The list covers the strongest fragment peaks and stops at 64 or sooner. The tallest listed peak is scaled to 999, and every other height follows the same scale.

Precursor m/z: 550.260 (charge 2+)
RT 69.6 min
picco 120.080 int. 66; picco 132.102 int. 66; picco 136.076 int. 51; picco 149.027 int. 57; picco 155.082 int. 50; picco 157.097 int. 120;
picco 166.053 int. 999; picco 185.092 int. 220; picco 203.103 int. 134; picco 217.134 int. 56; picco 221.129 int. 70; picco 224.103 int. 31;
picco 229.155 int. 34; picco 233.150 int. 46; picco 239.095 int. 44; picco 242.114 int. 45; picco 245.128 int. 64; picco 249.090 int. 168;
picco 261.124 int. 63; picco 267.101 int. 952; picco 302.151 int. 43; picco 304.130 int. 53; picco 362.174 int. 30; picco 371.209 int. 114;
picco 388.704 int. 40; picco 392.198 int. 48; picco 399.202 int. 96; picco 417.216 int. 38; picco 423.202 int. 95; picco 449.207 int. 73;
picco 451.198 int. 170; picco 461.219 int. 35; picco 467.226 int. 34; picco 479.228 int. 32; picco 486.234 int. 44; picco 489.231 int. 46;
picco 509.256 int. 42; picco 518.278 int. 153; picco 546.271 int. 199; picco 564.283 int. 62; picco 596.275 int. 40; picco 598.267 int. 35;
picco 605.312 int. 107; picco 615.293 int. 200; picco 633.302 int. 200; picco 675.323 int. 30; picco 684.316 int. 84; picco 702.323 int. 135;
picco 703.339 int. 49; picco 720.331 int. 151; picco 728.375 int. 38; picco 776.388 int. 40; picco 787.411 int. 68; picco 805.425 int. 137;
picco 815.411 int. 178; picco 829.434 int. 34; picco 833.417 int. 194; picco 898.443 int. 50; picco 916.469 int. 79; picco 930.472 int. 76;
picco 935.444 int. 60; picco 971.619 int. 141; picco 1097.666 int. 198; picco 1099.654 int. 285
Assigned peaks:
166.053: y1
267.101: y2
185.092: b2
242.114: b3
486.234: b5
633.302: b6
720.331: b7
833.417: b8
203.103: y2-CH4SO
249.090: y2-H2O
362.174: y3-H2O
449.207: y4-H2O
596.275: y5-H2O
224.103: b3-H2O
615.293: b6-H2O
702.323: b7-H2O
815.411: b8-H2O
157.097: a2
605.312: a6
805.425: a8
155.082: PG internal
217.134: PF-CO internal
245.128: PF internal
302.151: GPF internal
392.198: PFF internal
399.202: PGPF internal
479.228: PFFS internal
546.271: PGPFF internal
120.080: Imm-F
Potential peptides:
#1 SPGPFFSITM(ox) - 99%
Elemental formula: C51H74N10O15S; Theoretical neutral mass: 1098.5056 Da; Backbone bonds with an ion: 7 of 9; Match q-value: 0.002; From protein: Equilibrative nucleoside transporter 2 (SLC29A2, Q14542); Species: Homo sapiens

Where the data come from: Sampled organism(s): Homo sapiens. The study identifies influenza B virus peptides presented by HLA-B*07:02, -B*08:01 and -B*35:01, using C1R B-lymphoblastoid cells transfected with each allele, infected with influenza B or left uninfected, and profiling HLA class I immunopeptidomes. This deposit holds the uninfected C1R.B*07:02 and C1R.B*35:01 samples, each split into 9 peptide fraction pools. Digestion: none; peptides measured without protease treatment. The data come from Q Exactive.